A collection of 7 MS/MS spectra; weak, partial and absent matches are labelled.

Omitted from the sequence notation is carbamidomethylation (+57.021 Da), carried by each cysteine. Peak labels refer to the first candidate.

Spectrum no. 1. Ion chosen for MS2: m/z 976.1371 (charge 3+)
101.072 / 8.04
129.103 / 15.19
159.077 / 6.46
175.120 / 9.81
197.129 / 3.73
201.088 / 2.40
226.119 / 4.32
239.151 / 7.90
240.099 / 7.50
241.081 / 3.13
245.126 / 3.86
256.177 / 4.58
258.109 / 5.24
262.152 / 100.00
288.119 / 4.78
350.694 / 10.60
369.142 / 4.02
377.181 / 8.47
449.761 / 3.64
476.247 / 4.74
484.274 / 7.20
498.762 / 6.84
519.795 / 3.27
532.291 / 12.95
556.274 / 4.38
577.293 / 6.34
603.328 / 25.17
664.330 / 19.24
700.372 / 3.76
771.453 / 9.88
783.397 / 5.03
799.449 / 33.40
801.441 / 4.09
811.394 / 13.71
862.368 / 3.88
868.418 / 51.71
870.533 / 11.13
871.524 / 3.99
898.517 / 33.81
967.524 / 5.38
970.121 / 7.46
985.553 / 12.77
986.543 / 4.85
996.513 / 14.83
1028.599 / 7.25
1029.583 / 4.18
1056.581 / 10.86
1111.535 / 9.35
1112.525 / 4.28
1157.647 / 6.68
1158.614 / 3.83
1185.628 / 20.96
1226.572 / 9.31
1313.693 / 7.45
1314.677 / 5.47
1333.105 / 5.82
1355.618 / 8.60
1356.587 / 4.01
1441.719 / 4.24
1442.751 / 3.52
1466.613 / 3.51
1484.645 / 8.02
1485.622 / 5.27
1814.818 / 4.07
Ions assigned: 175.120 y1, 262.152 y2, 377.181 y3, 476.247 y4, 577.293 y5, 664.330 y6, 811.394 y7, 868.418 y8, 996.513 y9, 498.762 y9++, 1111.535 y10, 556.274 y10++, 1226.572 y11, 1355.618 y12, 1484.645 y13, 256.177 b2, 532.291 b4, 603.328 b5, 700.372 b6, 350.694 b6++, 799.449 b7, 898.517 b8, 449.761 b8++, 985.553 b9, 1056.581 b10, 1185.628 b11, 1313.693 b12, 1441.719 b13, 245.126 y2-NH3, 862.368 y15-NH3++, 239.151 b2-NH3, 967.524 b9-H2O, 484.274 b9-H2O++, 519.795 b10-H2O++, 771.453 a7, 970.121 p-NH3+++, 159.077 internal-SA, 197.129 internal-PV, 201.088 internal-EA, 240.099 internal-EQ-H2O, 258.109 internal-EQ, 288.119 internal-SAE, 101.072 Imm-Q
Peptide matches:
1. VRFEAPVVSAEQQEEDDKGFSTVDSR via the M+1 peak - good, 90%
Bonds covered: 23 of 25
Source protein: Eukaryotic translation initiation factor 3 subunit C (nip-1, Q7SBD4)
Protein's organism: Neurospora crassa

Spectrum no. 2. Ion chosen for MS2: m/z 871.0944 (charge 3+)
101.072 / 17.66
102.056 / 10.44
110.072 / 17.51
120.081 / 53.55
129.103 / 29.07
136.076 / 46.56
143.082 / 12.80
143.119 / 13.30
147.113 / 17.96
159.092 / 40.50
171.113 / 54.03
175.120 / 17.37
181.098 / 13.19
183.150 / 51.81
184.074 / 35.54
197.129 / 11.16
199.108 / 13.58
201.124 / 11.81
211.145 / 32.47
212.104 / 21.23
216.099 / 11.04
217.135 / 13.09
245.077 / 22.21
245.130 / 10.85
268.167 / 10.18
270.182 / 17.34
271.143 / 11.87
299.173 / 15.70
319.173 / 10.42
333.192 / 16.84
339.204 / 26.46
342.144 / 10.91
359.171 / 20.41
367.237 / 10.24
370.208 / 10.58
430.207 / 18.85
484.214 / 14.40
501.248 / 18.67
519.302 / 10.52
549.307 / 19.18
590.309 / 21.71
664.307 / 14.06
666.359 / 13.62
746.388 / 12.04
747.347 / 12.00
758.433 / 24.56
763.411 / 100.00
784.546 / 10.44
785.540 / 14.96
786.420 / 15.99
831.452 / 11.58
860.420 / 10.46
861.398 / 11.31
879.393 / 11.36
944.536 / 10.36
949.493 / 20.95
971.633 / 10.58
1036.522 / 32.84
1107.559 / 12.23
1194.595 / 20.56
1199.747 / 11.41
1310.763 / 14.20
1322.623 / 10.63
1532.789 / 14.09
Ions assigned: 175.120 y1, 319.173 y3, 666.359 y6, 763.411 y7, 949.493 y8, 1036.522 y9, 1107.559 y10, 1194.595 y11, 1532.789 y14, 212.104 b2, 359.171 b3, 430.207 b4, 501.248 b5, 664.307 b6, 879.393 b8, 746.388 y7-NH3, 342.144 b3-NH3, 484.214 b5-NH3, 747.347 b7-H2O, 861.398 b8-H2O, 143.082 internal-AA, 171.113 internal-PT-CO, 181.098 internal-PT-H2O, 183.150 internal-PI-CO, 199.108 internal-PT, 201.124 internal-SL, 211.145 internal-PI, 216.099 internal-TN, 217.135 internal-PF-CO, 245.130 internal-PF, 339.204 internal-PIQ, 101.072 Imm-Q, 120.081 Imm-F, 136.076 Imm-Y, 159.092 Imm-W
Peptide matches:
1. NPFAAYTNPTPIQSASWPFSLSGR via the M+2 peak - good, 90%
Bonds covered: 15 of 23
Source protein: ATP-dependent RNA helicase dbp-3 (dbp-3, Q7S5R1)
Protein's organism: Neurospora crassa

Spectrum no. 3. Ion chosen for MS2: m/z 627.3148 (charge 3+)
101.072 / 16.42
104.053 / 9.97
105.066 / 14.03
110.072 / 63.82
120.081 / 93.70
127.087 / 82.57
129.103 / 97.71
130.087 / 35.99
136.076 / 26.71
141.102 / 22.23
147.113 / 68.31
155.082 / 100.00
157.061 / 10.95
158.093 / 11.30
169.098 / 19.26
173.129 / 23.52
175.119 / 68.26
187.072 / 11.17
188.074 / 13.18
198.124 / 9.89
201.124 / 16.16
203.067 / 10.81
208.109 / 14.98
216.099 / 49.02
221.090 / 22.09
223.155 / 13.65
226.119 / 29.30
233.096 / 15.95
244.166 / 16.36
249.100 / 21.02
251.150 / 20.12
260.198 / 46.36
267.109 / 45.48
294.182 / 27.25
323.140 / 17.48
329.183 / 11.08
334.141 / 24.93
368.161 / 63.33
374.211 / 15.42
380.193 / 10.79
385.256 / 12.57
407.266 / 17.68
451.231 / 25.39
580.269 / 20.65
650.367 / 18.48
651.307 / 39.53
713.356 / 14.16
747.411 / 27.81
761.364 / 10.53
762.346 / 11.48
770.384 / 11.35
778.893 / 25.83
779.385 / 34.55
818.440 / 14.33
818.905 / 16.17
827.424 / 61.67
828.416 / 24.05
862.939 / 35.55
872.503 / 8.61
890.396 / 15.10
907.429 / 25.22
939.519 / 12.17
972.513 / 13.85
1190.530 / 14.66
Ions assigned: 175.119 y1, 451.231 y3, 580.269 y4, 651.307 y5, 907.429 y7, 1190.530 y10, 778.893 y13++, 827.424 y14++, 862.939 y15++, 155.082 b2, 226.119 b3, 972.513 b10, 158.093 y1-NH3, 761.364 y6-H2O, 762.346 y6-NH3, 890.396 y7-NH3, 770.384 y13-NH3++, 818.905 y14-NH3++, 208.109 b3-H2O, 779.385 b15-H2O++, 127.087 a2, 198.124 a3, 141.102 internal-PA-CO, 169.098 internal-PA, 187.072 internal-AD, 101.072 Imm-Q, 120.081 Imm-F
Peptide matches:
1. GPAPPRLPADQQAEFER via the M+1 peak - good, 90%
Bonds covered: 9 of 16
Source protein: Succinate dehydrogenase assembly factor 4, mitochondrial (NCU08416, Q7SC38)
Protein's organism: Neurospora crassa

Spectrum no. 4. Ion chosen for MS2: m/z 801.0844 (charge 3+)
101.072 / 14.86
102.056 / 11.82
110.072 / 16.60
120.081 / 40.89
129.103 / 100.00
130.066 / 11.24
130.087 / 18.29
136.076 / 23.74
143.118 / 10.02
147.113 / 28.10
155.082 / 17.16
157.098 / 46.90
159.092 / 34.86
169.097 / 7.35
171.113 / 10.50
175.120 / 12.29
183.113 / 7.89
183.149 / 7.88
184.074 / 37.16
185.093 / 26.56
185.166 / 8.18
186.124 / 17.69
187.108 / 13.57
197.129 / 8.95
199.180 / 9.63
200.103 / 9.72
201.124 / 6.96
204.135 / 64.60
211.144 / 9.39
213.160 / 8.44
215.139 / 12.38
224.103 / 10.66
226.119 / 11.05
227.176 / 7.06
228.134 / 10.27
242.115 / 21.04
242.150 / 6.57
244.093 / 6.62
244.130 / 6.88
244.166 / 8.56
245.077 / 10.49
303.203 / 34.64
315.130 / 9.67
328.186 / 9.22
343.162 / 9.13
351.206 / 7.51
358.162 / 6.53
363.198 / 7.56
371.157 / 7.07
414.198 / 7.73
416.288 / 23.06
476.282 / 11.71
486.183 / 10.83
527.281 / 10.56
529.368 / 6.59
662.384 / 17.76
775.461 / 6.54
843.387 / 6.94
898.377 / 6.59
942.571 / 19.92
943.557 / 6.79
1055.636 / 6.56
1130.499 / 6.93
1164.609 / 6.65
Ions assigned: 147.113 y1, 204.135 y2, 303.203 y3, 416.288 y4, 529.368 y5, 942.571 y9, 1055.636 y10, 185.093 b2, 242.115 b3, 129.103 y1-H2O, 130.087 y1-NH3, 186.124 y2-H2O, 187.108 y2-NH3, 224.103 b3-H2O, 898.377 b9-H2O, 157.098 a2, 315.130 internal-AQD, 328.186 internal-DVI, 343.162 internal-QDV, 358.162 internal-DEL, 371.157 internal-PGSE, 414.198 internal-AQDV, 486.183 internal-PGSED, 101.072 Imm-Q, 102.056 Imm-E, 159.092 Imm-W
Peptide matches:
1. SPGSEDELTWDKIAQDVILVGK via the M+1 peak - good, 90%
Bonds covered: 9 of 21
Source protein: rRNA biogenesis protein RRP5 (NCU06272, Q7SB69)
Protein's organism: Neurospora crassa

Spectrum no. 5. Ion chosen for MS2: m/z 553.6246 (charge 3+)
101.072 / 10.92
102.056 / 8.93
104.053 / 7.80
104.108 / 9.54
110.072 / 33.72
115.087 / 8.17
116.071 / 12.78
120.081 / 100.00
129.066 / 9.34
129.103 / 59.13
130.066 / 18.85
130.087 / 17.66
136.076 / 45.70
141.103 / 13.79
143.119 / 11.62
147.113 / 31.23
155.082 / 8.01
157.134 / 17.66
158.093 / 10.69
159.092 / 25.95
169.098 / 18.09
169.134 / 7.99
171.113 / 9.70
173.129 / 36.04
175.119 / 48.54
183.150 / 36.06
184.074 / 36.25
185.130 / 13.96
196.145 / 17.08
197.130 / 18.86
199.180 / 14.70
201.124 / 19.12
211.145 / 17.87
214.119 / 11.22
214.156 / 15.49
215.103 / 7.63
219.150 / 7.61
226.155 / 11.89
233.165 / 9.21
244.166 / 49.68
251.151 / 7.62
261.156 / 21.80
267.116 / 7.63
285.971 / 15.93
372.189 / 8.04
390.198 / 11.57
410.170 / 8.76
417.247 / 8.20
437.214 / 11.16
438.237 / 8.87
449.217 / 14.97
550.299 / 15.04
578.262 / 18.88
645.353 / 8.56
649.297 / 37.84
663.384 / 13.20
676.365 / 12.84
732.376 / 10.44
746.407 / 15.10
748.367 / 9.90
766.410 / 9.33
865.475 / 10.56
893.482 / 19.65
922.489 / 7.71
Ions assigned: 175.119 y1, 449.217 y3, 578.262 y4, 649.297 y5, 748.367 y6, 437.214 b4, 550.299 b5, 663.384 b6, 158.093 y1-NH3, 893.482 b8-H2O, 102.056 Imm-E, 104.053 Imm-M, 110.072 Imm-H, 120.081 Imm-F
Peptide matches:
1. ADLHLLFTVAEE(+14.02)MR - good, 85%
Precursor error: +1.3 ppm
Bonds covered: 8 of 13
Source protein: Multifunctional protein pyr-3 (pyr-3, Q7S8A6)
Protein's organism: Neurospora crassa

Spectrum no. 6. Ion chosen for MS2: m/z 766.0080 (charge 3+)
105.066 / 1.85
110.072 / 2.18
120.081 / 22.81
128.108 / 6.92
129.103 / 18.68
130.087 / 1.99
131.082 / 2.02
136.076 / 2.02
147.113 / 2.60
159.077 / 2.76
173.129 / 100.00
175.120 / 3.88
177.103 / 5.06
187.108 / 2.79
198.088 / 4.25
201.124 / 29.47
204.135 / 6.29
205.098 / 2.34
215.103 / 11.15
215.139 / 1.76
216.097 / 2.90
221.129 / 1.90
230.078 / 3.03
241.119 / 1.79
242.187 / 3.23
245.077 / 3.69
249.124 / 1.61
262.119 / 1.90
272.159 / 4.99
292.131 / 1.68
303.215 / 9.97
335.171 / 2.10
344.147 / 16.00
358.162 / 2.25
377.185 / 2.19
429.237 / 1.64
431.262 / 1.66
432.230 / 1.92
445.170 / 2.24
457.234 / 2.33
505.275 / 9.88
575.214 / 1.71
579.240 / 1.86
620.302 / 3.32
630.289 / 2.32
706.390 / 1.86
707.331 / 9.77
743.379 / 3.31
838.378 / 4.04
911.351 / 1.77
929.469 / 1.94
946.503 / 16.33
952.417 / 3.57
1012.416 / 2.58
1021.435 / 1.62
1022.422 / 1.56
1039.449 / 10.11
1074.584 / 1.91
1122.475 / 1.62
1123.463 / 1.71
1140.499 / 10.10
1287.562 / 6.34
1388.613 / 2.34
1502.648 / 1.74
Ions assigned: 147.113 y1, 303.215 y2, 505.275 y4, 620.302 y5, 707.331 y6, 838.378 y7, 952.417 y8, 1039.449 y9, 1140.499 y10, 1287.562 y11, 1388.613 y12, 1502.648 y13, 201.124 b2, 272.159 b3, 129.103 y1-H2O, 130.087 y1-NH3, 1021.435 y9-H2O, 1022.422 y9-NH3, 1122.475 y10-H2O, 1123.463 y10-NH3, 173.129 a2, 131.082 internal-AS-CO, 159.077 internal-AS, 177.103 internal-GF-CO, 198.088 internal-NT-H2O, 205.098 internal-GF, 216.097 internal-NT, 221.129 internal-TF-CO, 230.078 internal-ND, 249.124 internal-TF, 262.119 internal-FN, 292.131 internal-SGF, 445.170 internal-NDNT, 120.081 Imm-F
Peptide matches:
1. SIASGFNDNTFTSNMSDSDRK via the M+2 peak - fair, 80%
2. SIASGFN(+0.98)DNTFTSNMSDSDRK via the M+1 peak - speculative, 15%
Source protein: Matrix AAA protease MAP-1 (map-1, Q7RVQ0)
Protein's organism: Neurospora crassa

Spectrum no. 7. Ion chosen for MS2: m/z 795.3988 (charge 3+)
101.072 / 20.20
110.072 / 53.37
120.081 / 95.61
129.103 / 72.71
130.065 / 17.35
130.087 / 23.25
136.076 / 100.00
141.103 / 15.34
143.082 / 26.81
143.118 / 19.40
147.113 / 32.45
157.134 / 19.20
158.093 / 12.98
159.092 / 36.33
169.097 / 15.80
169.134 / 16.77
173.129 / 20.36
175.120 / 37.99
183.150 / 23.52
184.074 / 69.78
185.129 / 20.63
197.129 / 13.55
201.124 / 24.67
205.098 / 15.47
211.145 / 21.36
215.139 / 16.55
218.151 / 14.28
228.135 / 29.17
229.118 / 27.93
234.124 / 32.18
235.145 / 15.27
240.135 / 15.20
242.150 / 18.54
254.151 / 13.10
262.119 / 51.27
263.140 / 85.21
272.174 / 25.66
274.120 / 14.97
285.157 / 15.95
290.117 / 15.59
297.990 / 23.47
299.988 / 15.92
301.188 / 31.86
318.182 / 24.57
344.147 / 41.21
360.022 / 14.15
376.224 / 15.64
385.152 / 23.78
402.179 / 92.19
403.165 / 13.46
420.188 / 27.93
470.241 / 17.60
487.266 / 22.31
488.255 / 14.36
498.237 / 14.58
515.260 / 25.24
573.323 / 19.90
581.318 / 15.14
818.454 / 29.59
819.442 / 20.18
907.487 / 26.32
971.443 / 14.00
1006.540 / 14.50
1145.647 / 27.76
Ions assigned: 147.113 y1, 218.151 y2, 818.454 y8, 290.117 b3, 129.103 y1-H2O, 130.087 y1-NH3, 201.124 y2-NH3, 262.119 a3, 136.076 Imm-Y
Peptide matches:
1. SMAANNIDLVYGGGTVGLMGEIAK via the M+3 peak - speculative, 15%
2. SMAAN(+0.98)NIDLVYGGGTVGLMGEIAK via the M+2 peak - speculative, 10%
3. SMAANN(+0.98)IDLVYGGGTVGLMGEIAK via the M+2 peak - speculative, 5%

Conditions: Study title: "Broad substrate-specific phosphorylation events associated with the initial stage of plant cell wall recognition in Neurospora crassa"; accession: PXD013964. The sample was prepared from Neurospora crassa. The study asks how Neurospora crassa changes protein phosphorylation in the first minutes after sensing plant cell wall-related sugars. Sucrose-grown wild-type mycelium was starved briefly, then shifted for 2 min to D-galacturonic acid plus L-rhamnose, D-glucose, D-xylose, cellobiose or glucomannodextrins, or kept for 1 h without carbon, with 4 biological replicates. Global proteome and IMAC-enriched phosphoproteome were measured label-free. Sample details: strain: FGSC 2489; genotype: wild type; medium: Vogel's salts, pre-grown on 2% sucrose; treatment: cellobiose; dose: 0.5%; time: 2 minute. Digestion protease: trypsin. The instrument in this experiment was Q Exactive.